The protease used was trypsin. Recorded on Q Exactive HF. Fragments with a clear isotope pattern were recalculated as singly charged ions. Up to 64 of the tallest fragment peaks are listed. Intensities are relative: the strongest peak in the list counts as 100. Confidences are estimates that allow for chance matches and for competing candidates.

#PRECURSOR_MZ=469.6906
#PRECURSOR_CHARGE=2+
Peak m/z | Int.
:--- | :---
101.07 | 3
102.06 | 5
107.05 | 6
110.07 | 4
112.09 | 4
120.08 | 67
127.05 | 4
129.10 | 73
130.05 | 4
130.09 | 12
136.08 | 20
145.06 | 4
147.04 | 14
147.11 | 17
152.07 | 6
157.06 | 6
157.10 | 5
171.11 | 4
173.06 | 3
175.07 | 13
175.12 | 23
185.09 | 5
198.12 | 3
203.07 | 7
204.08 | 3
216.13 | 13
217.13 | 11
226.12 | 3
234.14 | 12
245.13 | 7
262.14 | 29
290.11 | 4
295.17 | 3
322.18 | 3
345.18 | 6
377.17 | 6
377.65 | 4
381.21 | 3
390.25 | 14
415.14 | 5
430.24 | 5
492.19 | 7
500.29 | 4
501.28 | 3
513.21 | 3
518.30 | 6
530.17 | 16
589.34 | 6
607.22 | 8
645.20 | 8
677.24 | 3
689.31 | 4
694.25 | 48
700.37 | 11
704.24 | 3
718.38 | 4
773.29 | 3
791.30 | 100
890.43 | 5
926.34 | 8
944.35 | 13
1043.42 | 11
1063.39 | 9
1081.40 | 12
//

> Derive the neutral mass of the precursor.
From (m/z − 1.00728) × 2 we get 937.367 Da.

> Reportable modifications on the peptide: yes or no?
The answer is no.

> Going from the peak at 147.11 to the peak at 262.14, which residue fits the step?
The difference is 115.03, which corresponds to aspartate (D), residue mass 115.03.

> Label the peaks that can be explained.
120.08 -> imm. F; 129.10 -> y1-H2O; 130.09 -> y1-NH3; 147.11 -> y1; 157.10 -> internal-PS-CO; 175.07 -> internal-SD-CO; 185.09 -> internal-PS; 203.07 -> internal-SD; 217.13 -> a2; 245.13 -> b2; 262.14 -> y2; 377.17 -> y3; 415.14 -> internal-PSDD; 492.19 -> y4; 530.17 -> internal-PSDDD; 607.22 -> y5; 645.20 -> internal-PSDDDD; 677.24 -> b6; 694.25 -> y6; 773.29 -> y7-H2O; 791.30 -> y7

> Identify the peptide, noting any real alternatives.
FPSDDDDK 0.99